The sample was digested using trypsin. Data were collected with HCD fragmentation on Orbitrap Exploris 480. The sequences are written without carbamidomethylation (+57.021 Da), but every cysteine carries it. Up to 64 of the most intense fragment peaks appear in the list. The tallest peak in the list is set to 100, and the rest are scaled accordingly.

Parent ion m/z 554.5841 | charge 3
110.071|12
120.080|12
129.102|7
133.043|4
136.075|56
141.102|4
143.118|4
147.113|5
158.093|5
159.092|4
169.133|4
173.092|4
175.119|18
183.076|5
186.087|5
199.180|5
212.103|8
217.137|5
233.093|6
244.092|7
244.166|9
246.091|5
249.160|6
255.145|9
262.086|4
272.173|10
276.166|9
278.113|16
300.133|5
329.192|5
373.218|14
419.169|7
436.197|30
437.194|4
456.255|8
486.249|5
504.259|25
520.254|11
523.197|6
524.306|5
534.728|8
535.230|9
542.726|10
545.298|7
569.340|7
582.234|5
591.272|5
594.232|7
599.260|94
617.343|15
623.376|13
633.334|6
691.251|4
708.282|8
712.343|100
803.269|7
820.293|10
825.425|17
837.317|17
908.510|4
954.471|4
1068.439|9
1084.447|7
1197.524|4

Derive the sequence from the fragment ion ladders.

Taking the precursor at m/z 554.5841 with its charge of 3+, we get a neutral mass of 1660.730 Da.

y series, C-terminal end first, starting from the mass of water plus a proton (19.018):
y1 175.119: +156.101 = R
y2 276.166: +101.047 = T
y3 436.197: +160.031 = C(+57.02)
y4 599.260: +163.063 = Y
y5 712.343: +113.083 = L/I
y6 825.425: +113.082 = L/I
y7 954.471: +129.046 = E
MH+ exceeds the last y ion by 707.27, corresponding to a stretch of undetermined residues

The b series is read from the N-terminus and starts from a proton (1.007):
b2 278.113: +277.106 = a gap that could be N + Y
b4 523.197: +245.084 = a gap that could be M + N
b5 594.232: +71.035 = A
b6 708.282: +114.050 = N
b7 837.317: +129.035 = E

Partial sequence: {277.106}{245.084}ANELLYCTR. L stands for leucine or isoleucine, which have the same mass.

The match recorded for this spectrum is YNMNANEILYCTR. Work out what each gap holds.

277.106: YN, 277.106 by calculation
245.084: MN, 245.083 by calculation
The whole peptide comes to 1660.734 Da, against 1660.730 measured.

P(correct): 0.99
Annotated peaks: 712.343 (y5+) | 599.260 (y4+) | 136.075 (Y immonium) | 436.197 (y3+) | 175.119 (y1+) | 825.425 (y6+) | 837.317 (b7+) | 278.113 (b2+) | 820.293 (b7-NH3+) | 276.166 (y2+) | 708.282 (b6+) | 594.232 (b5+) | 244.092 (NE internal) | 419.169 (y3-NH3+) | 523.197 (b4+) | 300.133 (y4++) | 158.093 (y1-NH3+) | 246.091 (NM internal) | 186.087 (NA internal) | 582.234 (y4-NH3+) | 954.471 (y7+) | 262.086 (CT internal) | 133.043 (C(cam) immonium) | 691.251 (b6-NH3+)